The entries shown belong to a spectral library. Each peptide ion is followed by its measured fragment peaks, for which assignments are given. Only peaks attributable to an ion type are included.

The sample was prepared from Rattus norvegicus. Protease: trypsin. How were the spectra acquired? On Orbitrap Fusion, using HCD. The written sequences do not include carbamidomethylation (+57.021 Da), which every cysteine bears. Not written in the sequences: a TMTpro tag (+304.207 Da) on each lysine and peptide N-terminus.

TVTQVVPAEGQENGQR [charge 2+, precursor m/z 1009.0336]
175.119 0.175 y1
305.214 0.195 cleaved tag
378.267 0.082 a1
406.262 0.559 b1
457.214 0.068 y4-NH3
474.241 0.231 y4
477.335 0.098 a2
487.319 0.081 b2-H2O
505.330 0.294 b2
606.378 0.231 b3
706.441 0.085 a4
716.426 0.091 b4-H2O
734.436 0.566 b4
788.363 0.401 y7
805.509 0.112 a5
833.504 0.523 b5
932.572 0.444 b6
1000.027 0.073 p-H2O 2+
1000.523 0.106 p-NH3 2+
1068.469 0.155 y10-NH3
1085.495 1.000 y10
1184.563 0.313 y11
1283.631 0.156 y12
1411.690 0.093 y13
1512.737 0.205 y14
1611.807 0.109 y15
Probability correct: 99%

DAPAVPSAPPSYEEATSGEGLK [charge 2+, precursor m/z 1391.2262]
305.214 0.097 cleaved tag
420.241 0.798 b1
445.207 0.038 int(PPSY)
451.319 0.237 y1
463.283 0.118 a2
491.278 0.674 b2
564.403 0.068 y2
574.250 0.067 int(PPSYE)
588.331 0.129 b3
621.425 0.206 y3
631.373 0.230 a4
641.357 0.035 b4-H2O
659.367 0.826 b4
703.293 0.067 int(PPSYEE)
730.441 0.322 a5
740.423 0.036 b5-H2O
750.468 0.042 y4
758.436 1.000 b5
807.489 0.123 y5
884.949 0.209 y14 2+
894.520 0.115 y6
924.508 0.039 b7-H2O
942.519 0.086 b7
985.563 0.044 a8
995.562 0.099 y7
1013.558 0.090 b8
1066.605 0.064 y8
1195.647 0.050 y9
1324.687 0.040 y10
1768.892 0.114 y14
Probability correct: 99%

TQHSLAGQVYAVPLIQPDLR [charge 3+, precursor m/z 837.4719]
175.119 0.150 y1
183.149 0.126 int(PL-CO)
211.144 0.146 int(PL)
288.203 0.721 y2
305.214 0.073 cleaved tag
336.193 0.350 b3 2+
370.704 0.476 b4-H2O 2+
379.709 0.846 b4 2+
406.262 0.084 b1
427.246 0.351 b5-H2O 2+
436.251 0.326 b5 2+
452.286 0.078 int(PLIQ)
471.770 0.491 b6 2+
483.256 0.080 y4-NH3
500.281 0.473 y4
534.321 0.265 b2
564.310 1.000 b8 2+
613.844 0.442 b9 2+
671.379 0.122 b3
695.376 0.091 b10 2+
741.425 0.092 y6
758.412 0.109 b4
951.562 0.870 y8
1050.631 0.112 y9
1121.668 0.134 y10
1284.730 0.199 y11
Probability correct: 99%

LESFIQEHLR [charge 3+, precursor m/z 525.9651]
120.081 1.000 imm. F
175.119 0.356 y1
213.135 0.084 y3 2+
223.155 0.050 int(HL-CO)
249.098 0.076 int(EH-H2O)
251.150 0.082 int(HL)
267.109 0.088 int(EH)
288.203 0.182 y2
305.214 0.175 cleaved tag
332.680 0.095 y5-H2O 2+
333.172 0.119 y5-NH3 2+
377.157 0.051 int(QEH-H2O)
390.304 0.135 a1
395.167 0.086 int(QEH)
408.235 0.123 y3-NH3
418.298 0.432 b1
425.262 0.387 y3
508.251 0.068 int(IQEH)
519.346 0.059 a2
536.294 0.055 y4-H2O
547.341 0.581 b2
554.304 0.379 y4
606.378 0.125 a3
616.362 0.442 b3-H2O
634.373 1.000 b3
664.352 0.108 y5-H2O
665.336 0.264 y5-NH3
682.363 0.790 y5
753.446 0.275 a4
763.431 0.196 b4-H2O
781.441 0.442 b4
795.447 0.271 y6
894.525 0.065 b5
942.515 0.056 y7
Probability correct: 99%

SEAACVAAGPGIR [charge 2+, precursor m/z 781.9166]
175.119 1.000 y1
305.214 0.297 cleaved tag
392.246 0.401 b1
425.250 0.605 y4-NH3
442.276 0.224 y4
482.272 0.518 y5-NH3
499.298 0.431 y5
521.288 0.315 b2
553.309 0.172 y6-NH3
570.335 0.194 y6
592.326 0.398 b3
641.372 0.299 y7
663.362 0.328 b4
740.439 0.178 y8
772.910 0.176 p-H2O 2+
823.393 0.411 b5
922.460 0.350 b6
971.507 0.314 y10
993.497 0.437 b7
1042.545 0.755 y11
1064.536 0.178 b8
1121.556 0.192 b9
1171.587 0.324 y12
Probability correct: 99%